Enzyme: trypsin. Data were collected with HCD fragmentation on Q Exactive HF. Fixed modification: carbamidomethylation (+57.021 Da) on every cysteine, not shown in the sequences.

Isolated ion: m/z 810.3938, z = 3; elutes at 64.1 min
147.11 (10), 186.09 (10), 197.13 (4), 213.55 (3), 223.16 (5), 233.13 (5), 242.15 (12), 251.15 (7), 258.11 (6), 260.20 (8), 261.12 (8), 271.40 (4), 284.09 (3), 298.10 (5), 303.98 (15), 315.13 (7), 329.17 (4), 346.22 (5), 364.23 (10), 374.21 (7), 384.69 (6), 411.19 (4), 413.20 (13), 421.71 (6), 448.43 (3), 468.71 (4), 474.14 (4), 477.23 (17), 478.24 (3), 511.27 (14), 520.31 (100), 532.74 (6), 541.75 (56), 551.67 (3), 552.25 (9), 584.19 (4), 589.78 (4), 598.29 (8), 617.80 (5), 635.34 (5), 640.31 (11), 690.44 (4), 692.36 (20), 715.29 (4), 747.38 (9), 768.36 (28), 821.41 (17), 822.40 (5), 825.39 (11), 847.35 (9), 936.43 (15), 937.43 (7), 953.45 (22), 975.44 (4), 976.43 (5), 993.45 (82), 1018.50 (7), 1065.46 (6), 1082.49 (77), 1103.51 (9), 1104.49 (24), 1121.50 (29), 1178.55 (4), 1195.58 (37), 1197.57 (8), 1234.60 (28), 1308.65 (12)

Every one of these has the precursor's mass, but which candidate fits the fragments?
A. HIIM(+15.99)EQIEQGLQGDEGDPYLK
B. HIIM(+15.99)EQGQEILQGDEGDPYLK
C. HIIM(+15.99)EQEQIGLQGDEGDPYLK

The answer is B. In terms of matched b and y ions, the counts are 22 for A, 28 for B and 22 for C.

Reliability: confident
Annotated peaks:
mz,ion
147.11,y1
260.20,y2
520.31,y4
635.34,y5
692.36,y6
821.41,y7
936.43,y8
468.71,y8^2
993.45,y9
1121.50,y10
1234.60,y11
617.80,y11^2
251.15,b2
364.23,b3
511.27,b4
640.31,b5
768.36,b6
384.69,b6^2
825.39,b7
413.20,b7^2
953.45,b8
477.23,b8^2
1082.49,b9
541.75,b9^2
1195.58,b10
598.29,b10^2
1308.65,b11
747.38,b13^2
975.44,y9-H2O
976.43,y9-NH3
1103.51,y10-H2O
1104.49,y10-NH3
552.25,y10-H2O^2
822.40,y15-H2O^2
346.22,b3-H2O
1018.50,b9-CH4SO
1065.46,b9-NH3
532.74,b9-H2O^2
1178.55,b10-NH3
589.78,b10-NH3^2
223.16,a2
186.09,int QG
233.13,int PY-CO
242.15,int LQ
258.11,int EQ
261.12,int PY
315.13,int EQG
374.21,int IIM(+15.99)